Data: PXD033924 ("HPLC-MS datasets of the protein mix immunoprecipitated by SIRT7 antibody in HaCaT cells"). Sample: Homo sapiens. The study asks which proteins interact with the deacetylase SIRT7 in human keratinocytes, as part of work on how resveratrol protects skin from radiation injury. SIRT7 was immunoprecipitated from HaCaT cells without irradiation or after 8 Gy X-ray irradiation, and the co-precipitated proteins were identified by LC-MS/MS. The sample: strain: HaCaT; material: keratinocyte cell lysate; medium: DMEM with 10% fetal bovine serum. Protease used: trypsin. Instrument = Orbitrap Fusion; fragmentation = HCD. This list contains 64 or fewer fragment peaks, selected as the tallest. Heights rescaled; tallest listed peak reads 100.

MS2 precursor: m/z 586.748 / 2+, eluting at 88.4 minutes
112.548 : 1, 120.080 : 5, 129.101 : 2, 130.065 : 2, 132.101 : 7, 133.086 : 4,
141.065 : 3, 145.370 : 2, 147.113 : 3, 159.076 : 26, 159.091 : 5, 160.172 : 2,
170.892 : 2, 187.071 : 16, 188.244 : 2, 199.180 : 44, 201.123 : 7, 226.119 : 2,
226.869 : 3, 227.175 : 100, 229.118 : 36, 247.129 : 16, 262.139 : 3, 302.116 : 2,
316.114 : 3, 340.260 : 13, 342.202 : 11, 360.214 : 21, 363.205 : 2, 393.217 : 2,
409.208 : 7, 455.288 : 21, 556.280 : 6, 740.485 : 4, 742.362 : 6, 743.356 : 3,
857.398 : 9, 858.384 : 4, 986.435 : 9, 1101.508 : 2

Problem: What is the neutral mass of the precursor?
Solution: 1171.481 Da, calculated as (m/z − 1.00728) × 2.

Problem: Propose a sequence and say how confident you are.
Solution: DAEDWFFS(fo)K
P(correct): 90%

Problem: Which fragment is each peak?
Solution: 120.080 imm F | 129.101 y(1)-H2O | 147.113 y(1) | 159.076 a(2) | 159.091 imm W | 187.071 b(2) | 262.139 y(2) | 316.114 b(3) | 409.208 y(3) | 556.280 y(4) | 742.362 y(5) | 857.398 y(6) | 986.435 y(7)

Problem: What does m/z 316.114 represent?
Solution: At m/z 316.114: b(3), corresponding to the first 3 residues (DAE), charge 1+.

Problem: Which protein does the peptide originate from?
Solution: Keratin, type I cytoskeletal 17 (KRT17, Q04695), residues 270 to 278.

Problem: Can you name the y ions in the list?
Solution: y1, y2, y3, y4, y5, y6 and y7.

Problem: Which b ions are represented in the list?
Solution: b2 and b3.